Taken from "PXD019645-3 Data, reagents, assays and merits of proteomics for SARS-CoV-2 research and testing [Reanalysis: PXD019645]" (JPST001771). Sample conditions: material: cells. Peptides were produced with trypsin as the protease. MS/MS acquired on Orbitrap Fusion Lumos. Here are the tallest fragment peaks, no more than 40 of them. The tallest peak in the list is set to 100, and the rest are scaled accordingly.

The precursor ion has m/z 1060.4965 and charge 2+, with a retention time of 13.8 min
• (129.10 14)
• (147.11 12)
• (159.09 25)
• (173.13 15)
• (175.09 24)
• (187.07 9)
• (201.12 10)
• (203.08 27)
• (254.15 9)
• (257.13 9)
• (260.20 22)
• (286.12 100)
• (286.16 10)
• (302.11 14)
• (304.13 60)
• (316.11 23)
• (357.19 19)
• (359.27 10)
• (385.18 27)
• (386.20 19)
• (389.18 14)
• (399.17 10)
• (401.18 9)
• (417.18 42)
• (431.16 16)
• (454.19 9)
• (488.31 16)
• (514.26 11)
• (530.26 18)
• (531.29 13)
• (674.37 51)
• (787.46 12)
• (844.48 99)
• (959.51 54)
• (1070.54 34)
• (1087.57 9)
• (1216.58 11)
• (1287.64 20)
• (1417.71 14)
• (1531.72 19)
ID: MATVWDEAEQDGIGEEVLK (0.99)
Error: +0.2 ppm | Backbone bonds with an ion: 13 of 18
Labelled peaks:
147.11  y1
260.20  y2
359.27  y3
488.31  y4
674.37  y6
787.46  y7
844.48  y8
959.51  y9
1087.57  y10
1287.64  y12
1531.72  y14
203.08  b2
304.13  b3
129.10  y1-H2O
1070.54  y10-NH3
286.12  b3-H2O
175.09  a2
173.13  int TV-CO
187.07  int GE
201.12  int TV
286.16  int VW
302.11  int WD
316.11  int DEA
401.18  int VWD
431.16  int WDE
159.09  immonium W